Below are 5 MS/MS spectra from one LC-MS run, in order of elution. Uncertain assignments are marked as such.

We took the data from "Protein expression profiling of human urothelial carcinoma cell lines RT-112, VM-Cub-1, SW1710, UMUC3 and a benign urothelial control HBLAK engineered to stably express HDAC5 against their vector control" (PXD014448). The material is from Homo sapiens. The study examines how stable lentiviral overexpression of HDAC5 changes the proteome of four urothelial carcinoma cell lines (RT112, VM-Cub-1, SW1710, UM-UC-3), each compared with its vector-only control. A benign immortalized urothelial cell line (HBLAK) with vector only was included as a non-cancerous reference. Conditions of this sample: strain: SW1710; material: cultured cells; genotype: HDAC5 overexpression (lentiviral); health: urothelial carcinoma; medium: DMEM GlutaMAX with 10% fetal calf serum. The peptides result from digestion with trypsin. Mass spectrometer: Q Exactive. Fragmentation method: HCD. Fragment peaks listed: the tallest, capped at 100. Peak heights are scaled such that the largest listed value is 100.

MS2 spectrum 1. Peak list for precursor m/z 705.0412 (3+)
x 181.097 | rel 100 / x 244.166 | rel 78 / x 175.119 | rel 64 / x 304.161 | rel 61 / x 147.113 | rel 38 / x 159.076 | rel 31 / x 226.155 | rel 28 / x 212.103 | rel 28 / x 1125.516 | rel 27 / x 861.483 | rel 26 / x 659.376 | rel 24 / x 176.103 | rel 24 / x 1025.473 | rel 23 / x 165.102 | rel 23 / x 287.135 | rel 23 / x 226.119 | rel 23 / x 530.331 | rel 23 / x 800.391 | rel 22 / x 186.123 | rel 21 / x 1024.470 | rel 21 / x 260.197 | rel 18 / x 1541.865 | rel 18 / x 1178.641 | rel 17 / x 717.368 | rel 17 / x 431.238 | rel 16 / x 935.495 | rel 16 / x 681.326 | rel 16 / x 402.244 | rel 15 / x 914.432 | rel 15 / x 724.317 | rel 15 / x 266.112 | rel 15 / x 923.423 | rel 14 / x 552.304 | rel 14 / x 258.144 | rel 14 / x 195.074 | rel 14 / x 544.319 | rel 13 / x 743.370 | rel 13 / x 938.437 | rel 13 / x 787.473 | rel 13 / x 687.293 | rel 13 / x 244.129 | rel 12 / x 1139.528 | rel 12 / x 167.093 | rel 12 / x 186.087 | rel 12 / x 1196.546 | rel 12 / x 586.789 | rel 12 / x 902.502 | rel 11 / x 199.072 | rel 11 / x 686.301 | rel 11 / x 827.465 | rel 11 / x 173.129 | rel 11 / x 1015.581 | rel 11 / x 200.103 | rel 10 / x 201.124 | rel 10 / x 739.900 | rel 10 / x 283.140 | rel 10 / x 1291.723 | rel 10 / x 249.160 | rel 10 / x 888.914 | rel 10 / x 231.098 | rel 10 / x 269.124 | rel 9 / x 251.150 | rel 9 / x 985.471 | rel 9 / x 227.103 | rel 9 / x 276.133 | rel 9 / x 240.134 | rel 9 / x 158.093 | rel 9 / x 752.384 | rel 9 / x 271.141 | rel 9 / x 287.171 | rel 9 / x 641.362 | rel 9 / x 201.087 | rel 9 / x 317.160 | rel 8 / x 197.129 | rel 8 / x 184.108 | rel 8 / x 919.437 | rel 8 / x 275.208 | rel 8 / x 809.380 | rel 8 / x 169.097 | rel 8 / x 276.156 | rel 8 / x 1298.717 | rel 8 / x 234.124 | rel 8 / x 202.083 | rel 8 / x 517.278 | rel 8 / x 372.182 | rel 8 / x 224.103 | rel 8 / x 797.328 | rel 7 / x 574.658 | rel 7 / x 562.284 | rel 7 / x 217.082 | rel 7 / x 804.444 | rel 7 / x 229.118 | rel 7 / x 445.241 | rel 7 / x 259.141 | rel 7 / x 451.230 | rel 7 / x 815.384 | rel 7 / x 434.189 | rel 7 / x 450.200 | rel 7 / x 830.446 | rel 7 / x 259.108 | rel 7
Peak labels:
| m/z | ion |
|---|---|
| 147.113 | y1 |
| 244.166 | y2 |
| 530.331 | y5 |
| 659.376 | y6 |
| 787.473 | y7 |
| 902.502 | y8 |
| 1015.581 | y9 |
| 1178.641 | y10 |
| 1291.723 | y11 |
| 159.076 | b2 |
| 287.135 | b3 |
| 226.155 | y2-H2O |
| 641.362 | y6-H2O |
| 269.124 | b3-H2O |
| 259.141 | a3 |
| 283.140 | internal GQP |
| 287.171 | internal TGK |
Putative peptide: TGQPMIH(cam)IYLDKETGKPK, weak, 40%; else TGQPM(cam)IHIYLDKETGKPK, very weak, 25%
The peaks do not settle the modification site.

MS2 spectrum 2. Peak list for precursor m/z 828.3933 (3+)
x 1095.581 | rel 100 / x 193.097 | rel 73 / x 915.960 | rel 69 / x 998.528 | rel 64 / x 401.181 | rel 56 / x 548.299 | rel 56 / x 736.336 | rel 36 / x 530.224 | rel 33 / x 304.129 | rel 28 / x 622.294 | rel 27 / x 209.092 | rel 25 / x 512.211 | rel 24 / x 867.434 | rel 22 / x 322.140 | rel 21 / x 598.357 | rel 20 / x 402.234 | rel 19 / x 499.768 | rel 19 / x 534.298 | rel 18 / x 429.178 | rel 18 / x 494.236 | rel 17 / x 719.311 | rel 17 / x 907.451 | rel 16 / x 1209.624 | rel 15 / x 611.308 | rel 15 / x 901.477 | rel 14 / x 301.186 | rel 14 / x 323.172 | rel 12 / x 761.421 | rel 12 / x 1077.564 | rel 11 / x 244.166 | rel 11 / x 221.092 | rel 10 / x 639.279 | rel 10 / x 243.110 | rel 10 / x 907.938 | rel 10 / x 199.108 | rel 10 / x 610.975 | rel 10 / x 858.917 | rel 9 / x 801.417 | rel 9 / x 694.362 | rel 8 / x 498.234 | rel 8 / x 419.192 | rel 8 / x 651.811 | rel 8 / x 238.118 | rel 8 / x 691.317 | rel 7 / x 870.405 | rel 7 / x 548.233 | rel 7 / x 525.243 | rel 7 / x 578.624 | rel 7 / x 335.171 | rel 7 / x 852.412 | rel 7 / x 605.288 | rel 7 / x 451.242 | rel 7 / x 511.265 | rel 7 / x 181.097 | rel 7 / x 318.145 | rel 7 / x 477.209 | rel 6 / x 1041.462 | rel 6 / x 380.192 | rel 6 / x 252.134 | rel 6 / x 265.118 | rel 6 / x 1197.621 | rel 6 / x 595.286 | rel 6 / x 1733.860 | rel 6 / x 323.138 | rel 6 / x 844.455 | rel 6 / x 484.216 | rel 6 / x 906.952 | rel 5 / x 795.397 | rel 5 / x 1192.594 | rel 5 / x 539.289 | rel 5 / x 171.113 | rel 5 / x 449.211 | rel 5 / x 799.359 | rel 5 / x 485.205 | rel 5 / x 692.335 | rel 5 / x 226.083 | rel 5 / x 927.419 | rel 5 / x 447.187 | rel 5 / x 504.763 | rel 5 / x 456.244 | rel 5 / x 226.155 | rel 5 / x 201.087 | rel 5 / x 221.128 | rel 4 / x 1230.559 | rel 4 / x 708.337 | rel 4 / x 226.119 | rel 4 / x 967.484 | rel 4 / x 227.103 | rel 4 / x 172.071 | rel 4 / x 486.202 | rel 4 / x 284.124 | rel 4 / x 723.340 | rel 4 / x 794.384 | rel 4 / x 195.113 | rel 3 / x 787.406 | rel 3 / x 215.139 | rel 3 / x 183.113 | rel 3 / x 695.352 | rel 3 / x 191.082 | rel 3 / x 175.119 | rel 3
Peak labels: nothing assigned
Putative peptide: no confident match

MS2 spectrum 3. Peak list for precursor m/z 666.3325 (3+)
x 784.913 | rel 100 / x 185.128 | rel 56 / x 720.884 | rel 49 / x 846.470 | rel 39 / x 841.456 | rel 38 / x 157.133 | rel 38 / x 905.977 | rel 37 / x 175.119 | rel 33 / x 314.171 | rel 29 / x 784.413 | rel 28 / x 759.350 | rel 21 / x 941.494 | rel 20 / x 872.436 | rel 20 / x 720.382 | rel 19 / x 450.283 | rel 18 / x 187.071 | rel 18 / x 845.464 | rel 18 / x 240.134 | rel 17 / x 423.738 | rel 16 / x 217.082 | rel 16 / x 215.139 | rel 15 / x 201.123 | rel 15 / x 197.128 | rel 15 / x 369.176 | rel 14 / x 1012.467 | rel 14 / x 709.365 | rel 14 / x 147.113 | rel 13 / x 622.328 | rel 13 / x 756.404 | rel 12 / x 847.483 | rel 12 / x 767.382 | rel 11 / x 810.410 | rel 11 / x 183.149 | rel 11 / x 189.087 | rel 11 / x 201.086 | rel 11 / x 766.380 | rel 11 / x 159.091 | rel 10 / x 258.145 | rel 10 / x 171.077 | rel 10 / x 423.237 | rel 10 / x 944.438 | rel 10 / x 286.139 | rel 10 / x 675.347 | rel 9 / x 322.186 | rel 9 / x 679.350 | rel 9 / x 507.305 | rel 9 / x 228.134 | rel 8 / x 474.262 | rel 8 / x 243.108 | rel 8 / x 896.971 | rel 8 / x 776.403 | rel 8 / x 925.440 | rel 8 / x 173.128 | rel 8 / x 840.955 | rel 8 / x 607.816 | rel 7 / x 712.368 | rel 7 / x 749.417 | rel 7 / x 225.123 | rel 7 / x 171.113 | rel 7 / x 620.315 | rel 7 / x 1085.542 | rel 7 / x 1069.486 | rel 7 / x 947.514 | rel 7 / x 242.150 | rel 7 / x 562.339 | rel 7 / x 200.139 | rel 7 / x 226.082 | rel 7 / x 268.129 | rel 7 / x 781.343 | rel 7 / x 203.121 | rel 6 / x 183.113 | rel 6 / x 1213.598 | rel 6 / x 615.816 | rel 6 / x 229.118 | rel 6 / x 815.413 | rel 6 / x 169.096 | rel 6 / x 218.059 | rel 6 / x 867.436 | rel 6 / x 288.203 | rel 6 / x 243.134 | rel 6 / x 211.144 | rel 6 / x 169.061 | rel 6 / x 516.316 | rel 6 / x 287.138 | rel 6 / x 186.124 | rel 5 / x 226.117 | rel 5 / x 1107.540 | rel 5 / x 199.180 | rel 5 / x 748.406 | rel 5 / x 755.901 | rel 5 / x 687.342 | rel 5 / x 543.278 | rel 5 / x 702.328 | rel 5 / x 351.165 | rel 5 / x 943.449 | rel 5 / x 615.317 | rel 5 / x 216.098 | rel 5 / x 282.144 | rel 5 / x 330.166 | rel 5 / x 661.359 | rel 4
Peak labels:
| m/z | ion |
|---|---|
| 147.113 | y1 |
| 450.283 | y3 |
| 622.328 | y5 |
| 709.365 | y6 |
| 810.410 | y7 |
| 925.440 | y8 |
| 1012.467 | y9 |
| 217.082 | b2 |
| 330.166 | b3 |
| 759.350 | b6 |
| 872.436 | b7 |
| 1107.540 | y10-H2O |
| 189.087 | a2 |
Putative peptide: TDLEK(cam)DIISDTSGDFRK, very weak, 25%; else TDLE(cam)KDIISDTSGDFRK, very weak, 10%
The peaks do not settle the modification site.

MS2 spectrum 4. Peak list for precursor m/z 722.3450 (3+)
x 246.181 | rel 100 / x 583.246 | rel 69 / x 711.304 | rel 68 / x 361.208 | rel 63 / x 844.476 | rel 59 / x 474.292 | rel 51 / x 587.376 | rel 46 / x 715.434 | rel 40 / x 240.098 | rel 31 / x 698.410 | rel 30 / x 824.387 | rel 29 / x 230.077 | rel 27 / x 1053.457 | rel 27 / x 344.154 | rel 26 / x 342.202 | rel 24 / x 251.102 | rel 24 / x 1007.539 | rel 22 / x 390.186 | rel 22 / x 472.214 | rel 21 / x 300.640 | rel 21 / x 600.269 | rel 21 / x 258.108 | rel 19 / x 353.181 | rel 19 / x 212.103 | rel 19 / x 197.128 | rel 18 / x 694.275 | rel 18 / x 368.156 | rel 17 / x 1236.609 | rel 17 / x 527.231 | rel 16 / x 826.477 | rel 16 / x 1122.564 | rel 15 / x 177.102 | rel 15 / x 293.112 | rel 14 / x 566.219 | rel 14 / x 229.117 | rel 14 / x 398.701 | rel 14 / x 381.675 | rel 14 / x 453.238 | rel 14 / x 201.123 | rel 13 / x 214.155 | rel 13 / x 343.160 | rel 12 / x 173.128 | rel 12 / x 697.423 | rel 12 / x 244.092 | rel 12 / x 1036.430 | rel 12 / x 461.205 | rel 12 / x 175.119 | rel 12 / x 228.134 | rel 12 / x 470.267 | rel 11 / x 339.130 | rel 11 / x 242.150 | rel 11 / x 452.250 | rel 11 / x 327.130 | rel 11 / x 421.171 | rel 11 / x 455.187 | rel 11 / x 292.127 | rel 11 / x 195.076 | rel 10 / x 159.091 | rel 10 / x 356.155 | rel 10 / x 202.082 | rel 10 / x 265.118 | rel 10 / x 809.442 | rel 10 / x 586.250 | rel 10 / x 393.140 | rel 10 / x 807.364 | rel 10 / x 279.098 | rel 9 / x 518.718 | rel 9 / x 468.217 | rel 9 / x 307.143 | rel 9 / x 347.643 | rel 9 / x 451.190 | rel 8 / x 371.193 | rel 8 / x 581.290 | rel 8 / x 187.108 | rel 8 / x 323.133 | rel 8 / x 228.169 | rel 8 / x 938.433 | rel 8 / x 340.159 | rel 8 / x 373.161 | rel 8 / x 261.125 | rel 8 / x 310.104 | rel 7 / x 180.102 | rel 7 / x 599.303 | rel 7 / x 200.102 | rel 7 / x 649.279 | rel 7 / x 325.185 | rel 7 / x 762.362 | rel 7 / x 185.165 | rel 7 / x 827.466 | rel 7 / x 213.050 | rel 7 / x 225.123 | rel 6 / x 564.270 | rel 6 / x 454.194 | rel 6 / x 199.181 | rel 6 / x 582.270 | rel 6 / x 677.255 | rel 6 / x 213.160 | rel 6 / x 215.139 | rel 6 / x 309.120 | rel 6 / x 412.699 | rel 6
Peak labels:
| m/z | ion |
|---|---|
| 175.119 | y1 |
| 213.160 | b2 |
| 342.202 | b3 |
| 454.194 | y3-H2O |
| 292.127 | y4-H2O 2+ |
| 185.165 | a2 |
Putative peptide: LVEVLEGVC(cam)SKSDFEC(cam)HR isolated at M+1, very weak, 25%

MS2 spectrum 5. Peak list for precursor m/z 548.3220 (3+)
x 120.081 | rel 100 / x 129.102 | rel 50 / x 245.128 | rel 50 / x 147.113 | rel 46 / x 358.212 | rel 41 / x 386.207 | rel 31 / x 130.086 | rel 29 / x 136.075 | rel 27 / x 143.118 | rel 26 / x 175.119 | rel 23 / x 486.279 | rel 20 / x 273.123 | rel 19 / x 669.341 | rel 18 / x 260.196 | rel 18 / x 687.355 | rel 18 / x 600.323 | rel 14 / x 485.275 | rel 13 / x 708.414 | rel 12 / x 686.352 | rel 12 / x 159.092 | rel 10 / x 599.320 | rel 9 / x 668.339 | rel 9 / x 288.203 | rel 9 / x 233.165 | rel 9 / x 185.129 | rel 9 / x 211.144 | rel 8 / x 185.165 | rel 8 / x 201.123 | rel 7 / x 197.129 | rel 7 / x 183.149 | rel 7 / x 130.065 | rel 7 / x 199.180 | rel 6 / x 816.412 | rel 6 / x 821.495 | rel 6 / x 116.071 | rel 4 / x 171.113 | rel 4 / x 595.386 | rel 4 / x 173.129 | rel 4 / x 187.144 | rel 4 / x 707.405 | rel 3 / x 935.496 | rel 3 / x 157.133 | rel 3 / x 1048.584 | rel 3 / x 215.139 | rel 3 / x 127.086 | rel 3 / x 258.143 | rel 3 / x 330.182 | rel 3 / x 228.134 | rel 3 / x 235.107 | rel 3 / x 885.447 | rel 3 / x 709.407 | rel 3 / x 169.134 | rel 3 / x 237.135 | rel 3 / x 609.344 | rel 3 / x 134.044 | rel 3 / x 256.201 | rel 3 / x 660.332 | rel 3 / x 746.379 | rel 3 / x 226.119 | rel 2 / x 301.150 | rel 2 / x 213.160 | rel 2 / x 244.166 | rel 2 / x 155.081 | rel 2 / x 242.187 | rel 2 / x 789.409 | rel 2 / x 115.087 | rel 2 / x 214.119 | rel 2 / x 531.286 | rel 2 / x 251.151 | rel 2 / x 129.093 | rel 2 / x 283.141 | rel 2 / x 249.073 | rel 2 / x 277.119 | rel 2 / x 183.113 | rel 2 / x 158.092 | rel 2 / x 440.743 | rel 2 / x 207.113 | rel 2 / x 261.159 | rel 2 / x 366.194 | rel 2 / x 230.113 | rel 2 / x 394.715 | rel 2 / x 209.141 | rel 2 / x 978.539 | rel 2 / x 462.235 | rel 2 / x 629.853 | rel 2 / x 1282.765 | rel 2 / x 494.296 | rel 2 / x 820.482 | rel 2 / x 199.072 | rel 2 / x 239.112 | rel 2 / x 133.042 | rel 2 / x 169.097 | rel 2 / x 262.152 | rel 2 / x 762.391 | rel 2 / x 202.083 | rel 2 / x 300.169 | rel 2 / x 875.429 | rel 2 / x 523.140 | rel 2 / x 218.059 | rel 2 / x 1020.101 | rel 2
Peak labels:
| m/z | ion |
|---|---|
| 175.119 | y1 |
| 288.203 | y2 |
| 531.286 | y4 |
| 660.332 | y5 |
| 394.715 | y6 2+ |
| 935.496 | y7 |
| 1048.584 | y8 |
| 629.853 | y10 2+ |
| 171.113 | b1 |
| 595.386 | b5 |
| 158.092 | y1-NH3 |
| 386.207 | y6-NH3 2+ |
| 143.118 | a1 |
| 256.201 | a2 |
| 120.081 | immonium F |
Putative peptide: (cam)-ILTPIIFKEENLR, moderate, 75%